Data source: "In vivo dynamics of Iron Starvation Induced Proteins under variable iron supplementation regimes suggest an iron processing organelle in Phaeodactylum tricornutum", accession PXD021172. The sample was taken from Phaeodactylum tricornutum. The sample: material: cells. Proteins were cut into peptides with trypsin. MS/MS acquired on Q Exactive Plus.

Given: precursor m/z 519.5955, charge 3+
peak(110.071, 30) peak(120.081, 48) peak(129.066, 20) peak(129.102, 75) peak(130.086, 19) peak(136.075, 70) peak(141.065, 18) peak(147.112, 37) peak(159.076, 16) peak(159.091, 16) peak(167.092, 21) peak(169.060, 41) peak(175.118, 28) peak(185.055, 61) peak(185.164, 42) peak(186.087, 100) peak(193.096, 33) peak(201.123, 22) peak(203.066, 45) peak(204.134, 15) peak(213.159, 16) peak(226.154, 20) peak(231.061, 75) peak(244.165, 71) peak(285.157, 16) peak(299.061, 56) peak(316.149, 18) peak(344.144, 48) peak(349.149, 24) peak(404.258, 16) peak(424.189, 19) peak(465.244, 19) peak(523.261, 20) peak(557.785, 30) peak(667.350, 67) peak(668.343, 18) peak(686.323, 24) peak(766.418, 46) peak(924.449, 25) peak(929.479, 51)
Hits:
#1 DDLVGQYVGH(+57.02)TAPK, probability 0.70
#2 anything else, probability 0.30
Precursor neutral mass: 1555.765 Da
Marked peaks:
mz,ion
147.112,y1
244.165,y2
667.350,y6
766.418,y7
929.479,y8
465.244,y8^2+
557.785,y10^2+
231.061,b2
344.144,b3
129.102,y1-H2O
130.086,y1-NH3
226.154,y2-H2O
203.066,a2
316.149,a3
185.164,internal LV-CO
186.087,internal GQ
213.159,internal LV
285.157,internal VGQ
349.149,internal GQY
424.189,internal GH(+57.02)TA
110.071,Imm-H
136.075,Imm-Y